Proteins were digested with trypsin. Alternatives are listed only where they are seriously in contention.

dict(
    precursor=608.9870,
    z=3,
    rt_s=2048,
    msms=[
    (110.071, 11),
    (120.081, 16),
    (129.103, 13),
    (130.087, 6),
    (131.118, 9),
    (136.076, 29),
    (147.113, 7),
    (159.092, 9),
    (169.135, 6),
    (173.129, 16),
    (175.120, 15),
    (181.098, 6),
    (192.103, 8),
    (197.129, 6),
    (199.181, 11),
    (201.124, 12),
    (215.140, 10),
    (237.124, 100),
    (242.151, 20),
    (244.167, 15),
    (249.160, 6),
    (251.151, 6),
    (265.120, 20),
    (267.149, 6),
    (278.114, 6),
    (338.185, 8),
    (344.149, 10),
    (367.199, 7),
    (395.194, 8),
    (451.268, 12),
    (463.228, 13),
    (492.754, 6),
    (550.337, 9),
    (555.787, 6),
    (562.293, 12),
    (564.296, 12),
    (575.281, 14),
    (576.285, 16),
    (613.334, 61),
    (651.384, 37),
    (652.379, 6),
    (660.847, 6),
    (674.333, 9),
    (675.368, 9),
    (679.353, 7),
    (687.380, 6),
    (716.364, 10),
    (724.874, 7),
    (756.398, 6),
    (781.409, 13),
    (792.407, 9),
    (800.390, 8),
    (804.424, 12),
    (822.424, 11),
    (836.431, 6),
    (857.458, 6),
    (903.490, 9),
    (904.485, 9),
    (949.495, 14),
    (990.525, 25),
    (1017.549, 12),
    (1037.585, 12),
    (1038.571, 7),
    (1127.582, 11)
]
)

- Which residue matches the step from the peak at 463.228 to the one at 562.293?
  The peaks are 99.065 apart, matching valine (V) with residue mass 99.068.

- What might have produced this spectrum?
  LQLDDIHSVEIVGGSSR
Estimated probability: 0.99

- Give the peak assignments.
  175.12 = y1 | 463.23 = y5 | 562.29 = y6 | 804.42 = y8 | 903.49 = y9 | 990.53 = y10 | 1127.58 = y11 | 564.30 = y11++ | 792.41 = y15++ | 242.15 = b2 | 555.79 = y11-NH3++ | 110.07 = immonium H